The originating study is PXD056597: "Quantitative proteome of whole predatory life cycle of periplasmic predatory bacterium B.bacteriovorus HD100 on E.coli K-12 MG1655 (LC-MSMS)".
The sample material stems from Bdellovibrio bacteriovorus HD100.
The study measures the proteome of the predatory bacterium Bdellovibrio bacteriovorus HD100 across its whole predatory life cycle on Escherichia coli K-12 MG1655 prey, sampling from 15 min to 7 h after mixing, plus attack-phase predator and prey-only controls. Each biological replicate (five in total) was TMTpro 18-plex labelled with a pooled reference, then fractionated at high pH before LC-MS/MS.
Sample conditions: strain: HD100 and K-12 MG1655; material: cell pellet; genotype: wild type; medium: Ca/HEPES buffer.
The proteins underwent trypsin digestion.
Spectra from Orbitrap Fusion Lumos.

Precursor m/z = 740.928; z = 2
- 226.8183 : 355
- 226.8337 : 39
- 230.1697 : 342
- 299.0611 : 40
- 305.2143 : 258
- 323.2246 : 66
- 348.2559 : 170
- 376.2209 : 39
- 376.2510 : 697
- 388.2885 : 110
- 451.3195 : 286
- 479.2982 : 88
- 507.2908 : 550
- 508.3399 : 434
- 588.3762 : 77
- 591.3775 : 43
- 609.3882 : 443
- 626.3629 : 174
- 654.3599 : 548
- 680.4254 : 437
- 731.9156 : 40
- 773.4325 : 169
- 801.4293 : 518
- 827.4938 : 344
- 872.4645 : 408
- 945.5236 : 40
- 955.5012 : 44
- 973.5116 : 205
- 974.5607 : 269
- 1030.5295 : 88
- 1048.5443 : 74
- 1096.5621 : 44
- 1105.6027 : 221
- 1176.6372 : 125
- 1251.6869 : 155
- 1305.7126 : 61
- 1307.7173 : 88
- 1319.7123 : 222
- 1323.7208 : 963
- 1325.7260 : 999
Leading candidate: [TMTpro]-AMFFATGK[TMTpro], probability 99%
Mods: a TMTpro tag on the N-terminus and a TMTpro tag on K8
Chemical formula: C57[13C]14H111N11[15N]4O16S
Cleavages seen: 7 of 7
Protein: Putative polysaccharide deacetylase (Bd3279, Q6MI90)
Protein positions: 198-205
Species: Bdellovibrio bacteriovorus
Precursor neutral mass: 1479.841 Da
Order taken from the database: none
Annotation: [(305.21, "intact tag"), (348.26, "a(1)+"), (376.25, "b(1)+"), (451.32, "y(1)+"), (479.30, "a(2)+"), (507.29, "b(2)+"), (508.34, "y(2)+"), (591.38, "y(3)-H2O+"), (609.39, "y(3)+"), (626.36, "a(3)+"), (654.36, "b(3)+"), (680.43, "y(4)+"), (731.92, "p-H2O++"), (773.43, "a(4)+"), (801.43, "b(4)+"), (827.49, "y(5)+"), (872.46, "b(5)+"), (945.52, "a(6)+"), (955.50, "b(6)-H2O+"), (973.51, "b(6)+"), (974.56, "y(6)+"), (1030.53, "b(7)+"), (1105.60, "y(7)+")]